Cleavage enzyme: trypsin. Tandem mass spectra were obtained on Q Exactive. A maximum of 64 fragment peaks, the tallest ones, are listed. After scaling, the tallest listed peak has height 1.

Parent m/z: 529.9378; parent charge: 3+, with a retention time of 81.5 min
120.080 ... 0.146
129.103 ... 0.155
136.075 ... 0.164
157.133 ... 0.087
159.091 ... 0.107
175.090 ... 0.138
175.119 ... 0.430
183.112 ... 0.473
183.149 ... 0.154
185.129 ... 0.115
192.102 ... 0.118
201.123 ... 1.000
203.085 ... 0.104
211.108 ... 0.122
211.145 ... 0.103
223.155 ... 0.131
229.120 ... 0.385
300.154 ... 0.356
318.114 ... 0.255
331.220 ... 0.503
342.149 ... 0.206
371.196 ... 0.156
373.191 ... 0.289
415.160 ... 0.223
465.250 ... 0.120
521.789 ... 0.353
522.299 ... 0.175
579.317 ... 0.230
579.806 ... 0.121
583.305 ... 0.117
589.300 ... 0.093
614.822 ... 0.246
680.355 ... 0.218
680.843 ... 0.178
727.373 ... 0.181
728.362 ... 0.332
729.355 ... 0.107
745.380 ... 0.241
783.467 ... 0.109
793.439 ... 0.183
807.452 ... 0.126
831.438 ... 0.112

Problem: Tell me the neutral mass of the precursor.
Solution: 1586.792 Da. Working: subtract the proton mass 1.00728 from the m/z, then multiply by 3.

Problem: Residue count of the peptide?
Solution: Length: 14 residues.

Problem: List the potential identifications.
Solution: EVMADLALPMADRR - very strong

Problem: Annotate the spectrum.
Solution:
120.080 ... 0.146 [unknown]
129.103 ... 0.155 [unknown]
136.075 ... 0.164 [unknown]
157.133 ... 0.087 [internal-LA-CO]
159.091 ... 0.107 [unknown]
175.090 ... 0.138 [internal-MA-CO]
175.119 ... 0.430 [y1]
183.112 ... 0.473 [unknown]
183.149 ... 0.154 [internal-LP-CO]
185.129 ... 0.115 [internal-LA]
192.102 ... 0.118 [unknown]
201.123 ... 1.000 [a2]
203.085 ... 0.104 [internal-MA]
211.108 ... 0.122 [b2-H2O]
211.145 ... 0.103 [internal-LP]
223.155 ... 0.131 [unknown]
229.120 ... 0.385 [b2]
300.154 ... 0.356 [internal-ADL]
318.114 ... 0.255 [internal-MAD]
331.220 ... 0.503 [y2]
342.149 ... 0.206 [b3-H2O]
371.196 ... 0.156 [unknown]
373.191 ... 0.289 [y6 2+]
415.160 ... 0.223 [unknown]
465.250 ... 0.120 [y8 2+]
521.789 ... 0.353 [y9 2+]
522.299 ... 0.175 [unknown]
579.317 ... 0.230 [y10 2+]
579.806 ... 0.121 [unknown]
583.305 ... 0.117 [unknown]
589.300 ... 0.093 [unknown]
614.822 ... 0.246 [y11 2+]
680.355 ... 0.218 [y12 2+]
680.843 ... 0.178 [unknown]
727.373 ... 0.181 [y6-H2O]
728.362 ... 0.332 [y6-NH3]
729.355 ... 0.107 [unknown]
745.380 ... 0.241 [y6]
783.467 ... 0.109 [unknown]
793.439 ... 0.183 [unknown]
807.452 ... 0.126 [unknown]
831.438 ... 0.112 [unknown]

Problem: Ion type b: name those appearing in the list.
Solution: b2.

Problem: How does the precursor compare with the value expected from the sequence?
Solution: The calculated m/z is 529.9376, so the error is +0.4 ppm.

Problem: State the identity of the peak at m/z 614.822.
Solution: m/z 614.822: y11 2+, the last 11 residues (ADLALPMADRR), charge 2+.

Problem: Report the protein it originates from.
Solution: Prostacyclin synthase (Ptgis, Q62969), residues 361 to 374 (other genes whose proteins hold it: 1).